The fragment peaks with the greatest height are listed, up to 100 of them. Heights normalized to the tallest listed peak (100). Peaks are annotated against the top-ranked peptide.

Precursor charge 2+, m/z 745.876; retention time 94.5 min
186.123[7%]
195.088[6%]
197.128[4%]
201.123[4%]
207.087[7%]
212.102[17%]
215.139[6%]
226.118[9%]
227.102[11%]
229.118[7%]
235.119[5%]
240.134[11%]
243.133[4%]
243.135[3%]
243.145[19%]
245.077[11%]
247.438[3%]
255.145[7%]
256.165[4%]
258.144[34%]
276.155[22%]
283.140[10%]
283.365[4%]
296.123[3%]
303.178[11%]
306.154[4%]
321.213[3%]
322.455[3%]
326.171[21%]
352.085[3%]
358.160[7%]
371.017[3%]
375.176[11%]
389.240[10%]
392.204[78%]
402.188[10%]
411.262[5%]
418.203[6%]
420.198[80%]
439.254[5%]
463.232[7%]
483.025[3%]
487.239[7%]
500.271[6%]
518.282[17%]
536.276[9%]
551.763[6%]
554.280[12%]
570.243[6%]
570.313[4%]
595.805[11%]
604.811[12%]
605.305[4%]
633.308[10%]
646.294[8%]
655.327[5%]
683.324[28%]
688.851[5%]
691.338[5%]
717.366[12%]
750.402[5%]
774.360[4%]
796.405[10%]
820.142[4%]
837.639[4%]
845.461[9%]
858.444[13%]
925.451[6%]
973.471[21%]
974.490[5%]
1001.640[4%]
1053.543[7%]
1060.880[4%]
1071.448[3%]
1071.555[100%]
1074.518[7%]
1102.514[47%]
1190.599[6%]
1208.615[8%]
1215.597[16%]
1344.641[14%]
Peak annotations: y2 +EK at 276.155 | y3 +I at 389.240 | y4 +E at 518.282 | y5 +D at 633.308 | y7 +VI at 845.461 | y9 +PE at 1071.555 | y9^2 at 536.276 | y10 +H at 1208.615 | y10^2 at 604.811 | y12^2 +PA at 688.851 | y13^2 +G at 717.366 | b3 +GGP at 212.102 | b4 +A at 283.140 | b5 +H at 420.198 | b7 +PE at 646.294 | b9 +VI at 858.444 | b10 +D at 973.471 | b10^2 at 487.239 | b11 +E at 1102.514 | b11^2 at 551.763 | b12 +I at 1215.597 | b13 +E at 1344.641 | y2-18 at 258.144 | y4-18 at 500.271 | y9-18 at 1053.543 | y10-18 at 1190.599 | y10-18^2 at 595.805 | b5-18 at 402.188 | a4 at 255.145 | a5 at 392.204 | a11 at 1074.518 | int(EV-28) at 201.123 | int(EI-28) at 215.139 | int(GPA) at 226.118 | int(PE) at 227.102 | int(EV) at 229.118 | int(HP) at 235.119 | int(EI) at 243.133 | int(DE) at 245.077 | int(PAH) at 306.154 | int(PEV) at 326.171 | int(IDE) at 358.160 | int(PEVI) at 439.254 | int(HPEV) at 463.232 | int(PEVID) at 554.280 | int(PEVIDE) at 683.324
Shortlist: {"GGPAHPEVIDEIEK": "99%"}
Chemical formula: C65H103N17O23
Monoisotopic mass: 1489.7413 Da
Cleavages seen: 11 of 13
Termini: one end was not made by the enzyme
Order not fixed by the main ion series: P6-E7, V8-I9

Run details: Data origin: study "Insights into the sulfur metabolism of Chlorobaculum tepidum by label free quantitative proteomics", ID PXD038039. The sample comes from Chlorobaculum tepidum TLS. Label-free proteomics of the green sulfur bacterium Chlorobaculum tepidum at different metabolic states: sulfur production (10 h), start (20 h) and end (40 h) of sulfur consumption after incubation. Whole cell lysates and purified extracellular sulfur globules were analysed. Sample conditions: material: whole cell lysate; time: 20 hours post incubation. Proteins were proteolysed with trypsin. Fragmentation technique: HCD.